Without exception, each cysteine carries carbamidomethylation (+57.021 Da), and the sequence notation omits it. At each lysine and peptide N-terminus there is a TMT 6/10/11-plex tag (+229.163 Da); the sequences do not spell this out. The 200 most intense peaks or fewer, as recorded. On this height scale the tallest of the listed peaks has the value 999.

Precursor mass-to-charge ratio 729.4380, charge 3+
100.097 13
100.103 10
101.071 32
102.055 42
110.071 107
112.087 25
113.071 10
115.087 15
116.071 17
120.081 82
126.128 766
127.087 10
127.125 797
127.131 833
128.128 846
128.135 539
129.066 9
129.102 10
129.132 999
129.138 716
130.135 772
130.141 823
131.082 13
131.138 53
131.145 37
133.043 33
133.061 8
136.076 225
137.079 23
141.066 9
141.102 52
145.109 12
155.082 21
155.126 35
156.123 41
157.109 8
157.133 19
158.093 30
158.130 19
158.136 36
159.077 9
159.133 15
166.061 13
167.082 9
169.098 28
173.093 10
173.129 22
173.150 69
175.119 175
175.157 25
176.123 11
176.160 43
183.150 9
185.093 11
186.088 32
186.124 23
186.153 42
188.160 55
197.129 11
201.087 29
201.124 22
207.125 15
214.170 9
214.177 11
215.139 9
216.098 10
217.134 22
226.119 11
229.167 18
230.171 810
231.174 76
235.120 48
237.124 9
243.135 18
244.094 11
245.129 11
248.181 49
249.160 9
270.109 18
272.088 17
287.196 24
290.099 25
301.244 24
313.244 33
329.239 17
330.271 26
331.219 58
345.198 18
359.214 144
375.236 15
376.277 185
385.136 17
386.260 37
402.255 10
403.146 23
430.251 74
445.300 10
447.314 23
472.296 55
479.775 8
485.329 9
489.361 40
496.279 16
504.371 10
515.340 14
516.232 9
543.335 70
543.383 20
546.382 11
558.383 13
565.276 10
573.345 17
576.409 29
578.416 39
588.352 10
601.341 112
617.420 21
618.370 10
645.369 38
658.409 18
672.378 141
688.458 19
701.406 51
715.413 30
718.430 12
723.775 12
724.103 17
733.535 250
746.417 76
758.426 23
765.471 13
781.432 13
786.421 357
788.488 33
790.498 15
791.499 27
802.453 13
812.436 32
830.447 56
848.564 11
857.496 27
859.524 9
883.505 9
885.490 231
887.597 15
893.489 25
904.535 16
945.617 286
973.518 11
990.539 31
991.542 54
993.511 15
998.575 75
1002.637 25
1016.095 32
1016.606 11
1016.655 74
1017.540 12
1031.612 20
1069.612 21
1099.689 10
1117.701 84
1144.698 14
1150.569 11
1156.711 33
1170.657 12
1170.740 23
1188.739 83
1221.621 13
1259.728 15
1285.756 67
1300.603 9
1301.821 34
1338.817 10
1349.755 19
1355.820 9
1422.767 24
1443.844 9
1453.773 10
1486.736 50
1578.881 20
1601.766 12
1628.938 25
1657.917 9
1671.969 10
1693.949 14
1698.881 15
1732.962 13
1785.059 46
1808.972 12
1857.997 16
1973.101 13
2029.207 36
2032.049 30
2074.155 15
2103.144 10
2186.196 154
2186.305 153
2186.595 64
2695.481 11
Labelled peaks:
mz,ion
376.277,y1 +K
733.535,y2 +K
848.564,y3 +D
945.617,y4 +P
1016.655,y5 +A
1117.701,y6 +T
1188.739,y7 +A
1301.821,y8 +L
359.214,b1 +E
472.296,b2 +L
601.341,b3 +E
672.378,b4 +A
786.421,b5 +N
885.490,b6 +V
998.575,b7 +L
1069.612,b8 +A
1170.657,b9 +T
1453.773,b12 +APD
1099.689,y6-H2O
331.219,a1
573.345,a3
758.426,a5
857.496,a6
2186.305,precursor
102.055,imm. E
230.171,tag ion
126.128,reporter ion
127.125,reporter ion
127.131,reporter ion
128.128,reporter ion
128.135,reporter ion
129.132,reporter ion
129.138,reporter ion
130.135,reporter ion
130.141,reporter ion
131.138,reporter ion
131.145,reporter ion
231.174,tag ion M+1
Possible sequences:
1. ELEANVLATAPDKK: very strong, 99%
Mods: only the fixed ones; Mass error: -0.2 ppm; Protein match: Structural maintenance of chromosomes protein 4 (SMC4, Q9NTJ3); Species: Homo sapiens

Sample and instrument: Organism(s): Homo sapiens. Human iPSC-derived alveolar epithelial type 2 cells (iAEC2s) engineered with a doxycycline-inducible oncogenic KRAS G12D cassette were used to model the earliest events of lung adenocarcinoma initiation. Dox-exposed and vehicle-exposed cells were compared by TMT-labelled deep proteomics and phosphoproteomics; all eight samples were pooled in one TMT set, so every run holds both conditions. Digested with trypsin. Instrument = Q Exactive HF-X. Fragment peaks have been charge-reduced to 1+ wherever their charge could be determined.